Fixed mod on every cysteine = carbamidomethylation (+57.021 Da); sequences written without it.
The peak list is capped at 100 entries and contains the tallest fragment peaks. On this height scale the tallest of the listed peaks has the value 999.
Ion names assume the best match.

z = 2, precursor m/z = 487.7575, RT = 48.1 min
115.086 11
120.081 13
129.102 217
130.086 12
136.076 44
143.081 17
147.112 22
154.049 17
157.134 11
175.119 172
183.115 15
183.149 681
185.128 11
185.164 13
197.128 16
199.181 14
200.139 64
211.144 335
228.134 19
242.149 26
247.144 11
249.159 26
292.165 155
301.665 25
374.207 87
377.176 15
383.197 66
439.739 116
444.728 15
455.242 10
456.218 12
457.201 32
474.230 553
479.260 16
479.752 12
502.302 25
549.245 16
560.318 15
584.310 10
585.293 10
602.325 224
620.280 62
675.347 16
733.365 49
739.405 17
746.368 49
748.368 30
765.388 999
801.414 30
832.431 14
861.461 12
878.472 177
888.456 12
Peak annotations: a2 (115.09) | b2 (143.08) | y1 (175.12) | b3 (242.15) | y4 (549.25) | y5 (620.28) | y6 (733.37) | y7 (832.43)
Best candidate: AAVLAEMNR (90%)
Mods: none; Backbone bonds with an ion: 5 of 8; Neutral mass: 973.500 Da; Order not shown by the fragments: E6-N8

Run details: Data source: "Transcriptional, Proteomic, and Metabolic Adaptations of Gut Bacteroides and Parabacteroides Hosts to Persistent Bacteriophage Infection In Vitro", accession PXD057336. The enzyme used for digestion was trypsin. Fragmentation was carried out by HCD, with Orbitrap Exploris 480 as the instrument.